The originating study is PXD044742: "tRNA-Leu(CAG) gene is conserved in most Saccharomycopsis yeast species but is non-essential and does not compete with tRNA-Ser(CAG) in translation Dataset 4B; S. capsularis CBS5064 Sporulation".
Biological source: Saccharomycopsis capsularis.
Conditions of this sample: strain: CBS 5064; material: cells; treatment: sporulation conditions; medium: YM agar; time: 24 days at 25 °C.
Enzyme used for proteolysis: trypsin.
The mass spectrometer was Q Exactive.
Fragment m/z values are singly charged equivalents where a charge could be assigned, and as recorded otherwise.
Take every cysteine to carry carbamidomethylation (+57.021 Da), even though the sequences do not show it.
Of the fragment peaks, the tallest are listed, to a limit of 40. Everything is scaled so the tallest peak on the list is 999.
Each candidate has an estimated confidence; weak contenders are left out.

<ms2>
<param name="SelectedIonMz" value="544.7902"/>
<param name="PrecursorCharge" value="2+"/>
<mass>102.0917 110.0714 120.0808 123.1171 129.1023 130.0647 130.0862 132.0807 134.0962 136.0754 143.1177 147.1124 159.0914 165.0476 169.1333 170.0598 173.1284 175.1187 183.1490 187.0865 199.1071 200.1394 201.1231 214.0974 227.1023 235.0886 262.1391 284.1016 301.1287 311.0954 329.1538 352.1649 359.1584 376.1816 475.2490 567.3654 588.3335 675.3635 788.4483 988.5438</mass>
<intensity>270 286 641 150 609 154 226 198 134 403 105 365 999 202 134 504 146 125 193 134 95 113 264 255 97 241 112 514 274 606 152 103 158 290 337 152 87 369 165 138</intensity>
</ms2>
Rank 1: WNISIVNDK
Estimated probability: 99%
PTMs: none; Chemical formula: C49H77N13O15; Theoretical neutral mass: 1087.5662 Da; Cleavages seen: 7 of 8; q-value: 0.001; Source protein: FAR1 domain-containing protein (DASC09_049950, A0AAV5QTW0); Protein positions: 177-185; Measured neutral mass: 1087.566 Da
Peak identities:
129.1023 y_1-H2O
130.0862 y_1-NH3
147.1124 y_1
159.0914 immonium W
262.1391 y_2
284.1016 b_2-NH3
301.1287 b_2
359.1584 y_3-NH3
376.1816 y_3
475.2490 y_4
588.3335 y_5
675.3635 y_6
788.4483 y_7